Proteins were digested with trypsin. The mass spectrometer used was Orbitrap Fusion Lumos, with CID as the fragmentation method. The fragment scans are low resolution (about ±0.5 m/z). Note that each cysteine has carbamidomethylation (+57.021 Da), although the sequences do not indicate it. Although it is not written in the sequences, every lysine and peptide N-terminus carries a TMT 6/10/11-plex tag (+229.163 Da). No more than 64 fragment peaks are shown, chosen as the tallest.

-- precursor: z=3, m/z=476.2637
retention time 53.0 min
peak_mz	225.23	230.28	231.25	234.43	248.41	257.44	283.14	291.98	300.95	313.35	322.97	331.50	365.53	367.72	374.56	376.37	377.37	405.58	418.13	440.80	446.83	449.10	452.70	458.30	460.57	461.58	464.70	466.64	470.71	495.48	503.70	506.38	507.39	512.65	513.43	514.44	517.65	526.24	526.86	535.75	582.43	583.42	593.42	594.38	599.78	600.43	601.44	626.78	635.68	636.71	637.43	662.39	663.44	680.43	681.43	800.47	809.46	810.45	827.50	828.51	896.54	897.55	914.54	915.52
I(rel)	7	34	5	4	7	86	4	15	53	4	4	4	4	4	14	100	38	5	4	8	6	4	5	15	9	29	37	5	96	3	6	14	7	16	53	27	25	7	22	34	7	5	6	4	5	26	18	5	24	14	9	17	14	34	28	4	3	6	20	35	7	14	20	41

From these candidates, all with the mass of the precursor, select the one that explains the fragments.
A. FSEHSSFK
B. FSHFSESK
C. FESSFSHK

Pick C, FESSFSHK.

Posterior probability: 99%
Interpreted peaks: 376.37 (y_1) | 513.43 (y_2) | 257.44 (y_2(2+)) | 600.43 (y_3) | 300.95 (y_3(2+)) | 374.56 (y_4(2+)) | 461.58 (y_6(2+)) | 506.38 (b_2) | 593.42 (b_3) | 680.43 (b_4) | 827.50 (b_5) | 914.54 (b_6) | 495.48 (y_2-H2O) | 582.43 (y_3-H2O) | 662.39 (b_4-H2O) | 809.46 (b_5-H2O) | 896.54 (b_6-H2O) | 470.71 (parent-H2O(3+))